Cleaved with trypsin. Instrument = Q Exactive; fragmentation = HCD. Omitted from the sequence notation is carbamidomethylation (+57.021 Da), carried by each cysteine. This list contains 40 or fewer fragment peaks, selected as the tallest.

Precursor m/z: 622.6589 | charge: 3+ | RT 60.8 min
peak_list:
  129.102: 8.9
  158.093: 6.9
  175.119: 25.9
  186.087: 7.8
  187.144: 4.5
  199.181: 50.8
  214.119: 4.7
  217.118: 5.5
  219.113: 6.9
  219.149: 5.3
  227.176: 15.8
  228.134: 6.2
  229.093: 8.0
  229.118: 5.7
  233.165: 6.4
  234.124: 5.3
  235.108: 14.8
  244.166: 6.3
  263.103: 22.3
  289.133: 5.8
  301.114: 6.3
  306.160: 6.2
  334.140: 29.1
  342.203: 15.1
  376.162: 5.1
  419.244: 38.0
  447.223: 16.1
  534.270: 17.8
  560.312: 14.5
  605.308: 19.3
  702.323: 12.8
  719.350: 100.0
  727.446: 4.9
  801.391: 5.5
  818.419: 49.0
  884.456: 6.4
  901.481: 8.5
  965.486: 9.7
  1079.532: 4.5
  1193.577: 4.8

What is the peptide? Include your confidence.
LIDFALNNFVNADLMR (99%)

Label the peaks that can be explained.
mz,ion
158.093,y1-NH3
175.119,y1
186.087,internal NA
199.181,a2
214.119,internal VN
219.113,internal FA
227.176,b2
228.134,internal LN
229.093,internal NN
229.118,internal ID
235.108,internal DF-CO
263.103,internal DF
289.133,y2-NH3
301.114,internal NAD
306.160,y2
334.140,internal DFA
342.203,b3
376.162,internal NNF
419.244,y3
447.223,internal IDFA
534.270,y4
560.312,b5
605.308,y5
702.323,y6-NH3
719.350,y6
801.391,y7-NH3
818.419,y7
884.456,b8-NH3
901.481,b8
965.486,y8
1079.532,y9
1193.577,y10

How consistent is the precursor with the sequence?
The error is +2.3 ppm, given a calculated m/z of 622.6575.

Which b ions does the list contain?
b2, b3, b5 and b8.

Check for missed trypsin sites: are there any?
Zero.

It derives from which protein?
Glucose-1-phosphate adenylyltransferase (glgC, B6EQL6), residues 50 to 65.